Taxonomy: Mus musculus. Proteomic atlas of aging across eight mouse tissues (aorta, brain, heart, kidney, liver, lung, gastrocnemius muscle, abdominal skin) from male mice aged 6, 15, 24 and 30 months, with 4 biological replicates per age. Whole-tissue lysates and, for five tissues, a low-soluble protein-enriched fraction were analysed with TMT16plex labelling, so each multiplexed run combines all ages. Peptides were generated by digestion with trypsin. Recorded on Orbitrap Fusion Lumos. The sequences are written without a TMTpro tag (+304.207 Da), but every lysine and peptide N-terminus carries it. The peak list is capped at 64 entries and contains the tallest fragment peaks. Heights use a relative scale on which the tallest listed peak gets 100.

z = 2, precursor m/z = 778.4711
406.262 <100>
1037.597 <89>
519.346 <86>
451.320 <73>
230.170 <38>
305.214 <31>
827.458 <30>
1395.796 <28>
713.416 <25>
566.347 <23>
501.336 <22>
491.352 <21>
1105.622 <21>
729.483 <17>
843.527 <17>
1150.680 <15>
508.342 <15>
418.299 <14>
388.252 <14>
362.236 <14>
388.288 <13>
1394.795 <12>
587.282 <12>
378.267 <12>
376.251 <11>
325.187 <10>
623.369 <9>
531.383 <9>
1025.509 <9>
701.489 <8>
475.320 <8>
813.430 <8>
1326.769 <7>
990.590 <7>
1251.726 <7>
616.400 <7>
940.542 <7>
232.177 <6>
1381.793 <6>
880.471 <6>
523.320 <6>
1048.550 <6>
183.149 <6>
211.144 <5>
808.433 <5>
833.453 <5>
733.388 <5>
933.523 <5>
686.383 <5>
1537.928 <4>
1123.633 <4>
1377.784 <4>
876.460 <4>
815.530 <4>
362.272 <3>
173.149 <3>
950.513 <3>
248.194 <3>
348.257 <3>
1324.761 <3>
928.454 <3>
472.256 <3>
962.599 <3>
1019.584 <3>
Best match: TLPLNFDK
Probability correct: 99%
Next best: nothing close
Modifications: only the fixed ones
Molecular formula: C60[13C]14H120N12[15N]4O19
Precursor error: +0.6 ppm
Matched intensity: 68%
Bonds covered: 7 of 7
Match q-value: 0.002
Specificity: one end was not made by the enzyme
Order not shown by the fragments: none
Peak annotations:
internal LP-CO	183.149
internal LP	211.144
whole tag	305.214
internal PLN	325.187
a1+	378.267
b1+	406.262
y1+	451.320
internal PLNF	472.256
a2+	491.352
b2-H2O+	501.336
b2+	519.346
y2+	566.347
internal PLNFD	587.282
b3+	616.400
a4+	701.489
y3+	713.416
b4+	729.483
a5+	815.530
y4+	827.458
b5+	843.527
y5+	940.542
a6+	962.599
b6+	990.590
y6-H2O+	1019.584
y6+	1037.597
b7+	1105.622
y7+	1150.680